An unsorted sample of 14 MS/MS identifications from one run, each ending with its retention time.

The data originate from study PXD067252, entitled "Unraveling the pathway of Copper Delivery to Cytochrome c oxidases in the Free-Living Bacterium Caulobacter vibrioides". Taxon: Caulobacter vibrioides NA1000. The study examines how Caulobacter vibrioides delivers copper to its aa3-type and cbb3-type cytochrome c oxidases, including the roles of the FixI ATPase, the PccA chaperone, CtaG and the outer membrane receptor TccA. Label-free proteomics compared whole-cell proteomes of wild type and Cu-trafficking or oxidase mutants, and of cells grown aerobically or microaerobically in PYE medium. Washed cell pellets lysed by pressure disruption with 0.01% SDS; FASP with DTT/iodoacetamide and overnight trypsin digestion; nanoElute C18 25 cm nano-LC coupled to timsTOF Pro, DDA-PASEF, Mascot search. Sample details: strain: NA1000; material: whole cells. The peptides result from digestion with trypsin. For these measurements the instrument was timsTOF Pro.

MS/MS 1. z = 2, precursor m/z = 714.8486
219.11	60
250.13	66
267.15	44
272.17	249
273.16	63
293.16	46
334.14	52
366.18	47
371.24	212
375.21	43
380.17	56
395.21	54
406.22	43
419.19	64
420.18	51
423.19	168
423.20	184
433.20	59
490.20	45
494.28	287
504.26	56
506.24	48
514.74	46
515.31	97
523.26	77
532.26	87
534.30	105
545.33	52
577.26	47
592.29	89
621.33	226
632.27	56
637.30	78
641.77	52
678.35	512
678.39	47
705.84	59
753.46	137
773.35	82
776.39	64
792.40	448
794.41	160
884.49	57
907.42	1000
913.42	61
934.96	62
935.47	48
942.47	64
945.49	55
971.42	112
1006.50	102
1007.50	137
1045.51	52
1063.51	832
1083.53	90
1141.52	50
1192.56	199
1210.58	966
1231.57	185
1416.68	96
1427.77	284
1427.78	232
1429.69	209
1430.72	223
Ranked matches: {"AFFGVDNGSYVPR": "99%"}
Matched peaks:
- b2, 219.11
- y2, 272.17
- b3, 366.18
- y3, 371.24
- a4, 395.21
- int. FGVD, 419.19
- b4, 423.20
- b5-H2O, 504.26
- y10-H2O++, 523.26
- y10++, 532.26
- y4, 534.30
- y5, 621.33
- b6, 637.30
- y6, 678.35
- parent-H2O++, 705.84
- y7, 792.40
- y8, 907.42
- y9, 1006.50
- y10-H2O, 1045.51
- y10, 1063.51
- y11-H2O, 1192.56
- y11, 1210.58
Elution time: 36.9 minutes

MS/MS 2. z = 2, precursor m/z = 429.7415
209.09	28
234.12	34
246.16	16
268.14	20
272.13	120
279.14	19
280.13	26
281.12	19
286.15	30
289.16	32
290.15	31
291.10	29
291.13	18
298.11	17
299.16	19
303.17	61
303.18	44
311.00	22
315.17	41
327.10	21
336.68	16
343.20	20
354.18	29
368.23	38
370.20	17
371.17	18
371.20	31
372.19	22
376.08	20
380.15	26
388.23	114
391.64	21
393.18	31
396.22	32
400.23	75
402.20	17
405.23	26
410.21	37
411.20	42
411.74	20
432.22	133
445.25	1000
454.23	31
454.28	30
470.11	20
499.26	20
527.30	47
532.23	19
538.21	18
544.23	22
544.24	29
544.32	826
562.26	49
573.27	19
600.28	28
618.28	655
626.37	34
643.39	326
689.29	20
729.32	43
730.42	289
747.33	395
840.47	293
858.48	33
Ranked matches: {"QSVVGVNR": "99%"}
Matched peaks:
- y2-NH3, 272.13
- y2, 289.16
- b3, 315.17
- y3-NH3, 371.20
- y3, 388.23
- b4-H2O, 396.22
- y4, 445.25
- b5-NH3, 454.23
- y5-NH3, 527.30
- y5, 544.32
- y6-NH3, 626.37
- y6, 643.39
- y7, 730.42
- parent, 858.48
Elution time: 17.3 minutes

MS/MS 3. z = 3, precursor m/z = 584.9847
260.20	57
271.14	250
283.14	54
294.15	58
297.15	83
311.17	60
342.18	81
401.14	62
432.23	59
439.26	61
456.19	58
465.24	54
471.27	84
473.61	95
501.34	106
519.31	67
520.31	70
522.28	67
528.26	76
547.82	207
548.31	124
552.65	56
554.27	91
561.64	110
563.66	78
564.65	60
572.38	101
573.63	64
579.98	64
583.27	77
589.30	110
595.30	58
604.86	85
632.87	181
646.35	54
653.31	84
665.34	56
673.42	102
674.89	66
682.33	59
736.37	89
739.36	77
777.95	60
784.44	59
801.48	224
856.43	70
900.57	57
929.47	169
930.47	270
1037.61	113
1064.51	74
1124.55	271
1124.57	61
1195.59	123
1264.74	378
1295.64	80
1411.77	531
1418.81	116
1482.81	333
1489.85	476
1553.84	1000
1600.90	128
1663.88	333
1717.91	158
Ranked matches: {"AQAAM[Oxidation]GIGHVQTAAAVLK": "99%"}
Matched peaks:
- y2, 260.20
- b3, 271.14
- b4, 342.18
- y5, 501.34
- y10++, 519.31
- y11++, 547.82
- y6, 572.38
- y13++, 632.87
- y7, 673.42
- y8, 801.48
- y10, 1037.61
- y13, 1264.74
- y14, 1411.77
- y15-CH4SO, 1418.81
- y15, 1482.81
- y16-CH4SO, 1489.85
- y16, 1553.84
- y17-H2O, 1663.88
Elution time: 29.3 minutes

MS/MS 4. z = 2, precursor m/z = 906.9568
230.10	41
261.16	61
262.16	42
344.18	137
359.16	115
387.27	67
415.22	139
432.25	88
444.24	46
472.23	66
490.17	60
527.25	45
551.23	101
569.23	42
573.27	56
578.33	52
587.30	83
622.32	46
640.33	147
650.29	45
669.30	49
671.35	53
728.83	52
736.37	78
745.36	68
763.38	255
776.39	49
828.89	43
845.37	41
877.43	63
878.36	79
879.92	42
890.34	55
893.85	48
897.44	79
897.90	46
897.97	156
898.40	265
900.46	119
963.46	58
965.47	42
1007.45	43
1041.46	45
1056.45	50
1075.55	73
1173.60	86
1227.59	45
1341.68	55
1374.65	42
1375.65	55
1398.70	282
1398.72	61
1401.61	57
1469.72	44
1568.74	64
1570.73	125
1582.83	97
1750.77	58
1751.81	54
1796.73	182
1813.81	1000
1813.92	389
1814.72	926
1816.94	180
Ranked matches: {"TEIAGPAPIAELVDM[Oxidation]GGR": "99%"}
Matched peaks:
- b3, 344.18
- b4, 415.22
- a5, 444.24
- b5, 472.23
- y5, 551.23
- y11++, 587.30
- b7-H2O, 622.32
- b7, 640.33
- y6, 650.29
- y13++, 671.35
- y7-H2O, 745.36
- y7, 763.38
- parent-H2O++, 897.97
- y9, 963.46
- y11, 1173.60
- y12-NH3, 1227.59
- y13, 1341.68
- y14, 1398.70
- y15, 1469.72
- y16, 1582.83
Elution time: 41.6 minutes

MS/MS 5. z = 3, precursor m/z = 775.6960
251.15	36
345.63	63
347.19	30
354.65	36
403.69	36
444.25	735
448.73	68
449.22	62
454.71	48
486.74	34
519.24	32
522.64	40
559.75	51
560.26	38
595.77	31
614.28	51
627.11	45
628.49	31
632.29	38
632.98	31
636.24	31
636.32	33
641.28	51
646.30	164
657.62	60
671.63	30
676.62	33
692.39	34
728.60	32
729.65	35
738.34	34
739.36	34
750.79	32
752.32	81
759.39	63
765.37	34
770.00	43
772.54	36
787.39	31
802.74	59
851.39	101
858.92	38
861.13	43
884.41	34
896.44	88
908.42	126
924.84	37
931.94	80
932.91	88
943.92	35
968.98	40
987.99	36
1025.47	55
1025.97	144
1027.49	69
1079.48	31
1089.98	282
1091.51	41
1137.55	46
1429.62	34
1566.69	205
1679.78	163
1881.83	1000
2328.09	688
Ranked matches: {"RTYC[Carbamidomethyl]GNVGVQYMHISDPAEK": "99%"}
Matched peaks:
- int. HI, 251.15
- y3, 347.19
- y4, 444.25
- y8++, 448.73
- b8++, 454.71
- b10-NH3++, 559.75
- y10++, 595.77
- b11-NH3++, 641.28
- y6, 646.30
- b6, 752.32
- y7, 759.39
- y14++, 787.39
- b7, 851.39
- y8, 896.44
- b8, 908.42
- b16-NH3++, 932.91
- y17-H2O++, 943.92
- b18++, 1025.47
- y18-NH3++, 1025.97
- y9, 1027.49
- b19++, 1089.98
- b12, 1429.62
- b13, 1566.69
- b14, 1679.78
- b16, 1881.83
Elution time: 30.5 minutes

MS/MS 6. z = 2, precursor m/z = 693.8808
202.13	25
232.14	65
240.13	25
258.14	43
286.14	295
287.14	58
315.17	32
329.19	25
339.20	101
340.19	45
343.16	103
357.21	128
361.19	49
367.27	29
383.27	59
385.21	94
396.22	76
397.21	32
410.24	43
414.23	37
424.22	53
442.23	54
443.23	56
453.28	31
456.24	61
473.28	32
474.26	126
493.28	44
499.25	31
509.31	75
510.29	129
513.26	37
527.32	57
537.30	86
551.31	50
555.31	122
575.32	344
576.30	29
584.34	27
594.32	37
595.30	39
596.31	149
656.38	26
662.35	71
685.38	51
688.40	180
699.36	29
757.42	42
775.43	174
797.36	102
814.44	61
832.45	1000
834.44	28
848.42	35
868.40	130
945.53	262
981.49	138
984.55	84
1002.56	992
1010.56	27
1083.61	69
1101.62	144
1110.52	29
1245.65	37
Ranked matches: {"GDLVGLGSLTLEGR": "99%"}
Matched peaks:
- y2, 232.14
- a3, 258.14
- b3, 286.14
- int. GLGS, 315.17
- a4, 357.21
- y3, 361.19
- b4, 385.21
- a5, 414.23
- b5-H2O, 424.22
- b5, 442.23
- y9++, 473.28
- y4, 474.26
- b6-H2O, 537.30
- y11++, 551.31
- b6, 555.31
- y5, 575.32
- b7-H2O, 594.32
- y13-H2O++, 656.38
- parent-NH3++, 685.38
- y6, 688.40
- b8, 699.36
- y7-H2O, 757.42
- y7, 775.43
- y8-H2O, 814.44
- y8, 832.45
- y9, 945.53
- y10-H2O, 984.55
- y10, 1002.56
- y11-H2O, 1083.61
- y11, 1101.62
Elution time: 40.6 minutes

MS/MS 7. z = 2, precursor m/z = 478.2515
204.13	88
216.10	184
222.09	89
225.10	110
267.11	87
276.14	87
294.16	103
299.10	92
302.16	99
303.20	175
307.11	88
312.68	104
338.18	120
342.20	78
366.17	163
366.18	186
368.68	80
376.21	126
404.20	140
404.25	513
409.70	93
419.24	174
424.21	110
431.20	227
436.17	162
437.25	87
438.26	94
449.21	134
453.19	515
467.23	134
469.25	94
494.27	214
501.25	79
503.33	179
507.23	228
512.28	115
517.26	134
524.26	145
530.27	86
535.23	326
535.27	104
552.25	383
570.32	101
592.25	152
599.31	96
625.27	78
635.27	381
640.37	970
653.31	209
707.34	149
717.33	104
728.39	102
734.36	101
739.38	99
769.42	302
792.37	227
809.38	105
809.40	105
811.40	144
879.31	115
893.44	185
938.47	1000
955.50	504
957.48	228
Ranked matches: {"WEHVTVGK": "99%"}
Matched peaks:
- y2, 204.13
- y3, 303.20
- y7-H2O++, 376.21
- y4, 404.25
- b3, 453.19
- parent-H2O++, 469.25
- y5, 503.33
- a4, 524.26
- b4, 552.25
- y6, 640.37
- b5, 653.31
- b6-H2O, 734.36
- y7, 769.42
- b7, 809.40
- parent, 955.50
Elution time: 20.2 minutes

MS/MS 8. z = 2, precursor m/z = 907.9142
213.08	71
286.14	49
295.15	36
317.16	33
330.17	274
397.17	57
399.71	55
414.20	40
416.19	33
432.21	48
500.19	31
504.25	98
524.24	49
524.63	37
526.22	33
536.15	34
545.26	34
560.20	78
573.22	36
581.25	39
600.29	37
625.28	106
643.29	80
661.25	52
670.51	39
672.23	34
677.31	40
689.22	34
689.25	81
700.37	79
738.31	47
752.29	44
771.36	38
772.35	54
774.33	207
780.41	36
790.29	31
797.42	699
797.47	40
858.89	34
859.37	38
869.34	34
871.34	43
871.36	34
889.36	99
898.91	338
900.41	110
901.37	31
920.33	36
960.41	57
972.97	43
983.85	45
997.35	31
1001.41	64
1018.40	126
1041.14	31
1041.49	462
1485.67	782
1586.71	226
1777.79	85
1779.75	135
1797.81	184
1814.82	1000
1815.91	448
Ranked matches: {"VETPDTMDEPPVGQSGR": "99%"}
Matched peaks:
- int. PD, 213.08
- b3, 330.17
- y5, 504.25
- int. PDTMD, 560.20
- b6-H2O, 625.28
- b6, 643.29
- int. PDTMDE, 689.25
- y7, 700.37
- b7, 774.33
- y8-NH3, 780.41
- y8, 797.42
- b8, 889.36
- parent-H2O++, 898.91
- b9, 1018.40
- y10, 1041.49
- y14, 1485.67
- y15, 1586.71
- parent, 1814.82
Elution time: 27.0 minutes

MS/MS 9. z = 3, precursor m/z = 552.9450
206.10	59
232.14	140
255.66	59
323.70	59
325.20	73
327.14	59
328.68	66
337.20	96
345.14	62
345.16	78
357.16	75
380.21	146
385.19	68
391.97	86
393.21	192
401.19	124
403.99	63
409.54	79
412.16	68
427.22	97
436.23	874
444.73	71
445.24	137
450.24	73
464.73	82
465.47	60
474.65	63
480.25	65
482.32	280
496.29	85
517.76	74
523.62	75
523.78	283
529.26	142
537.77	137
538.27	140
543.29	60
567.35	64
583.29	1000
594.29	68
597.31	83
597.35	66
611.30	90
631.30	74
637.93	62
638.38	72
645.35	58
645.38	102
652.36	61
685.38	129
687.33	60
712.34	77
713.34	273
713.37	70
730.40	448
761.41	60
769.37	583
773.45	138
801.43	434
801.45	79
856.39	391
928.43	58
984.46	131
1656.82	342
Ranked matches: {"KRPGAYGASGEFGFGR": "99%"}
Matched peaks:
- y2, 232.14
- b5++, 255.66
- b6-NH3++, 328.68
- b6++, 337.20
- int. ASGE, 345.14
- y7++, 385.19
- y4, 436.23
- b9++, 444.73
- b10-NH3++, 464.73
- b11-NH3++, 529.26
- b11++, 537.77
- b11++ M+1, 538.27
- y5, 583.29
- b12++, 611.30
- b13-NH3++, 631.30
- y6, 712.34
- b14++, 713.34
- b7-NH3, 713.37
- b7, 730.40
- y7, 769.37
- a8, 773.45
- b8, 801.43
- y8, 856.39
- y10, 984.46
- parent, 1656.82
Elution time: 26.6 minutes

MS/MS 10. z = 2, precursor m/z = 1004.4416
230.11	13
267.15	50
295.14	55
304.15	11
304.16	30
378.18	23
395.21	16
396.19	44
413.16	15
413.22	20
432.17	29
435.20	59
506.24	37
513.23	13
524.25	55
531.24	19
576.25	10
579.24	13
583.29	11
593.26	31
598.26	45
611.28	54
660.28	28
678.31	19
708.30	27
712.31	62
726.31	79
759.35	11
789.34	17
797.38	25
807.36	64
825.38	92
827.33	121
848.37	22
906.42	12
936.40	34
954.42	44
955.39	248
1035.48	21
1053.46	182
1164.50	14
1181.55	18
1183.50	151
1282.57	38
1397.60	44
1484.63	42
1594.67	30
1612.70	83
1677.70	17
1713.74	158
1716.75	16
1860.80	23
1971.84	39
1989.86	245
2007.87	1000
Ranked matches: {"FFTQSDVEVQDNYMER": "99%"}
Matched peaks:
- int. TQ, 230.11
- a2, 267.15
- b2, 295.14
- y2, 304.16
- b3-H2O, 378.18
- b3, 396.19
- int. TQSD, 432.17
- y3, 435.20
- b4-H2O, 506.24
- b4, 524.25
- a5, 583.29
- y4, 598.26
- b5, 611.28
- b6-H2O, 708.30
- y5, 712.31
- b6, 726.31
- a7, 797.38
- b7, 825.38
- y6, 827.33
- y14-H2O++, 848.37
- b8-H2O, 936.40
- b8, 954.42
- y7, 955.39
- b9-H2O, 1035.48
- b10, 1181.55
- y9, 1183.50
- y10, 1282.57
- y11, 1397.60
- y12, 1484.63
- y13-H2O, 1594.67
- y13, 1612.70
- y14, 1713.74
- y15, 1860.80
- parent, 2007.87
Elution time: 35.5 minutes

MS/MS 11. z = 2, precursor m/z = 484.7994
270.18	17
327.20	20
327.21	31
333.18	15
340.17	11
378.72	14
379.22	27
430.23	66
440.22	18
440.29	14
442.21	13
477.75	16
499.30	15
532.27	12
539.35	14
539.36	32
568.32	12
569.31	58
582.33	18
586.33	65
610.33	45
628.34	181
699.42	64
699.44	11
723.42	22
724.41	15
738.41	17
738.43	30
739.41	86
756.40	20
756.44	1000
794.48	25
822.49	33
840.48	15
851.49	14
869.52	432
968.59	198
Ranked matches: {"VIGIRPGEK": "99%"}
Matched peaks:
- b3, 270.18
- int. GIR, 327.21
- y3, 333.18
- y7++, 378.72
- y4, 430.23
- int. RPGE, 440.22
- b5, 539.36
- y5-H2O, 568.32
- y5-NH3, 569.31
- y5, 586.33
- y6, 699.42
- y7-H2O, 738.43
- y7-NH3, 739.41
- y7, 756.44
- b8, 822.49
- y8, 869.52
- parent, 968.59
Elution time: 19.2 minutes

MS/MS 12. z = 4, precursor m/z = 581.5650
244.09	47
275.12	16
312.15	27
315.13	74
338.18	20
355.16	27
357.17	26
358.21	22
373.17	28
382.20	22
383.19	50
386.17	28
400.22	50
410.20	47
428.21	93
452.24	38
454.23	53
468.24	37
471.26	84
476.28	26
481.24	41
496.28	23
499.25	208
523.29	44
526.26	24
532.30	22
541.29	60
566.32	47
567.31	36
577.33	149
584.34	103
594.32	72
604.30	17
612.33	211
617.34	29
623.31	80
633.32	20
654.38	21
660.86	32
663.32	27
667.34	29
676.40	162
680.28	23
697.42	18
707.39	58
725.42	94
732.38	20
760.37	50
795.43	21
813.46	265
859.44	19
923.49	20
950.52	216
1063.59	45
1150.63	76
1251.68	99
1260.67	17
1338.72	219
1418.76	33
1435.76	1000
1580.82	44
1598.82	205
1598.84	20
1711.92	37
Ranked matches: {"LAAGDAILYPSTSLHHVTTVTR": "99%"}
Matched peaks:
- int. AGD, 244.09
- int. HH, 275.12
- int. AAGD, 315.13
- int. SLH, 338.18
- y3-NH3, 358.21
- int. PSTS, 373.17
- a5, 400.22
- b5-H2O, 410.20
- b5, 428.21
- a6, 471.26
- y4, 476.28
- b6-H2O, 481.24
- b6, 499.25
- y9++, 532.30
- y10-NH3++, 567.31
- y5, 577.33
- a7, 584.34
- b7-H2O, 594.32
- b7, 612.33
- y11-H2O++, 617.34
- int. PSTSLH, 623.31
- y12-H2O++, 660.86
- y6, 676.40
- a8, 697.42
- b8, 725.42
- y7, 813.46
- y8, 950.52
- y9, 1063.59
- y10, 1150.63
- y11, 1251.68
- y12, 1338.72
- y13, 1435.76
- y14-H2O, 1580.82
- y14, 1598.82
- y15, 1711.92
Elution time: 35.2 minutes

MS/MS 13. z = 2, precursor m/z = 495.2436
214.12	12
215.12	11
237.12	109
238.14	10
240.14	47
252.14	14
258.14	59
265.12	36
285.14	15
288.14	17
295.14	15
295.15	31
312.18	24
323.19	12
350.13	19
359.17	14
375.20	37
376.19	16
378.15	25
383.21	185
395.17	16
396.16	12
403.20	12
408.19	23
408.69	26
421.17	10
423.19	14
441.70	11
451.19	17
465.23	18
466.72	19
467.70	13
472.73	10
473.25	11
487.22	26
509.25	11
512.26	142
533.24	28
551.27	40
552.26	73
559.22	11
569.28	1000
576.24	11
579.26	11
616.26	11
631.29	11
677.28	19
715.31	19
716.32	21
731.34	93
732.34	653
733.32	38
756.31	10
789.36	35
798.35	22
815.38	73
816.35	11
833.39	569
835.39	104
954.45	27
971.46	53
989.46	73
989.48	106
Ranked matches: {"GVTYGEAHR": "99%"}
Matched peaks:
- int. TY-CO, 237.12
- b3-H2O, 240.14
- b3, 258.14
- int. TY, 265.12
- y5++, 285.14
- y2-NH3, 295.15
- y2, 312.18
- int. YGE, 350.13
- y3, 383.21
- b4-H2O, 403.20
- b8++, 408.19
- y7-NH3++, 408.69
- int. YGEA, 421.17
- y8++, 466.72
- y4, 512.26
- y5-H2O, 551.27
- y5-NH3, 552.26
- y5, 569.28
- y6-NH3, 715.31
- y6, 732.34
- b8, 815.38
- y7-NH3, 816.35
- y7, 833.39
Elution time: 13.1 minutes

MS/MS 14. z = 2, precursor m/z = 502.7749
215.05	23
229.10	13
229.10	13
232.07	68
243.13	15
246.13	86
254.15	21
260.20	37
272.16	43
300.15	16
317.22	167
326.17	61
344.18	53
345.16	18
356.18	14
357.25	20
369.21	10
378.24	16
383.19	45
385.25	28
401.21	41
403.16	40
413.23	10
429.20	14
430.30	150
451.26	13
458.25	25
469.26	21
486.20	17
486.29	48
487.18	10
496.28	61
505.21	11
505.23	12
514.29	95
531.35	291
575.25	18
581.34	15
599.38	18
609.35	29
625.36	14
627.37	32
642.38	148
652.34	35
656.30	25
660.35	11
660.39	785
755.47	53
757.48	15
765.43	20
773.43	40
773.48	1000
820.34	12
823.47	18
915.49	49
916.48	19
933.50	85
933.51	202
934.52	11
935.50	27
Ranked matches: {"AC[Carbamidomethyl]LETIGLK": "99%"}
Matched peaks:
- b2, 232.07
- int. LE, 243.13
- y2, 260.20
- y3, 317.22
- int. LET-H2O, 326.17
- int. LET, 344.18
- b3, 345.16
- y7-H2O++, 378.24
- int. TIGL, 385.25
- int. C[Carbamidomethyl]LE, 403.16
- y4, 430.30
- y8-H2O++, 458.25
- y5, 531.35
- b5, 575.25
- y6-H2O, 642.38
- y6, 660.39
- y7-H2O, 755.47
- y7, 773.48
- y8-H2O, 915.49
- y8-NH3, 916.48
- y8, 933.51
Elution time: 31.4 minutes